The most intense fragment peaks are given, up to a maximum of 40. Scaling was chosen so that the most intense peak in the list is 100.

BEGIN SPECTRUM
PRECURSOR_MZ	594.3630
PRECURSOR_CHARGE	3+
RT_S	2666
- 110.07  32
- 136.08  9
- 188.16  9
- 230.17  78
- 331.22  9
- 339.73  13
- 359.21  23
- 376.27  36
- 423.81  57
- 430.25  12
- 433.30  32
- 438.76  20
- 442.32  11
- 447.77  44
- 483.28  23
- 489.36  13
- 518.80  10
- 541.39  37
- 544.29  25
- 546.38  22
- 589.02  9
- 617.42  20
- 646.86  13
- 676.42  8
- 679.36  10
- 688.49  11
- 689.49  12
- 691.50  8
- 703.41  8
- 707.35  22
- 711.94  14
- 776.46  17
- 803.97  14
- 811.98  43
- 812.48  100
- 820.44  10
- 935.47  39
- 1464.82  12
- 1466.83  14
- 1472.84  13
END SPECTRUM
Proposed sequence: (tmt)-VLVHTDAAQALGK(tmt) (confidence 0.99)
PTMs: a TMT 6/10/11-plex tag on the N-terminus and a TMT 6/10/11-plex tag on K13; Calculated mass: 1780.0613 Da; Explained intensity: 42%; Protein: Selenocysteine lyase (Scly, Q9JLI6); Taxon: Mus musculus
Peak identities:
mz,ion
376.27,y1+ +K(tmt)
433.30,y2+ +G
546.38,y3+ +L
617.42,y4+ +A
442.32,b2+ +(tmt)-VL
541.39,b3+ +V
339.73,b4++ +H
447.77,b6++ +TD
483.28,b7++ +A
518.80,b8++ +A
703.41,b12++
438.76,b6-H2O++
110.07,imm(H)
230.17,cleaved tag
Likely interfering peptide: (tmt)-EANYIDK(tmt)IK(tmt), charge 3, m/z 594.36; its peaks: b2+ 430.25, y2+ 489.36, b3+ 544.29, b4+ 707.35, b5+ 820.44, b6+ 935.47

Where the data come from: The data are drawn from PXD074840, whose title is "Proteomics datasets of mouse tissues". The sample was obtained from Mus musculus. Sample details: strain: C57BL/6N; sex: male and female mixed in TMT set. Peptides were produced with trypsin as the protease. The fragmentation method was HCD, and the measurements were made on Orbitrap Exploris 240.